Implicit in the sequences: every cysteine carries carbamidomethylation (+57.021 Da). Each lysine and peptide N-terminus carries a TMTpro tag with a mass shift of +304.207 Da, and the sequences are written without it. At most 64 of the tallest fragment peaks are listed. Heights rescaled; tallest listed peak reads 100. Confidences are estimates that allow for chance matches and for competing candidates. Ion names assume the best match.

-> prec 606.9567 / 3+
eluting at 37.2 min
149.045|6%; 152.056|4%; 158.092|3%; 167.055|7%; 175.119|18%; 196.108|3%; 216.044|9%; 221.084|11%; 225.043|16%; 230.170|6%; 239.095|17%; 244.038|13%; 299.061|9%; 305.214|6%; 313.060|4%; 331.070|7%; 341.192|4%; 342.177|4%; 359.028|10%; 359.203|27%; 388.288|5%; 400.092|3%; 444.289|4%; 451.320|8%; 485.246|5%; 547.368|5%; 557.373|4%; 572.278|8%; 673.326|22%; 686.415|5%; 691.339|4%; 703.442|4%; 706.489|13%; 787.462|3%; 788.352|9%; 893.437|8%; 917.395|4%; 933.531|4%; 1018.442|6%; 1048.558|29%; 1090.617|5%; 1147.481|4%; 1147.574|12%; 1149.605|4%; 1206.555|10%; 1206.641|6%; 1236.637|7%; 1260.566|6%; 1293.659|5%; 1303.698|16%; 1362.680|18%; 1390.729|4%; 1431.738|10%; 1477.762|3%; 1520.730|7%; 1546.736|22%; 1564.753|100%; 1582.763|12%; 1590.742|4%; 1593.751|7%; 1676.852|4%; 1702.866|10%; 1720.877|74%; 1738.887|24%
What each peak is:
158.092	y1-NH3
175.119	y1
305.214	whole tag
341.192	y3-H2O
342.177	y3-NH3
359.203	y3
485.246	y5-H3PO4
557.373	b2-NH3
572.278	y6-H3PO4
673.326	y7-H3PO4
686.415	b3-NH3
703.442	b3
787.462	b4-NH3
788.352	y8-H3PO4
917.395	y9-H3PO4
933.531	b5
1018.442	y10-H3PO4
1048.558	b6
1147.481	y11-H3PO4
1149.605	b7
1236.637	b8
1260.566	y12-H3PO4
1293.659	b9
1362.680	b10-H3PO4
Peptide: RLETEDTSGS[Phospho]PSR
Confidence in the match: 99%
Other contenders: none close
Modifications: phosphorylation on S10 | Theoretical neutral mass: 1817.8481 Da | Protein match: Lamin-B2 (Lmnb2, P21619) | Protein's organism: Mus musculus

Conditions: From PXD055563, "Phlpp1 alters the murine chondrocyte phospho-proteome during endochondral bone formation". The specimen is from Mus musculus. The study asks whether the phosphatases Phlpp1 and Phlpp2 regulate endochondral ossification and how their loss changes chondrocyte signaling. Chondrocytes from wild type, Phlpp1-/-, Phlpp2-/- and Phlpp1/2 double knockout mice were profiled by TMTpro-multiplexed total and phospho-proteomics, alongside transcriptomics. Recorded for this sample: material: chondrocytes; extract: phosphopeptide enriched (Fe-NTA); fraction: 09. Digestion protease: trypsin. The mass spectrometer used for acquisition was Orbitrap Fusion Lumos.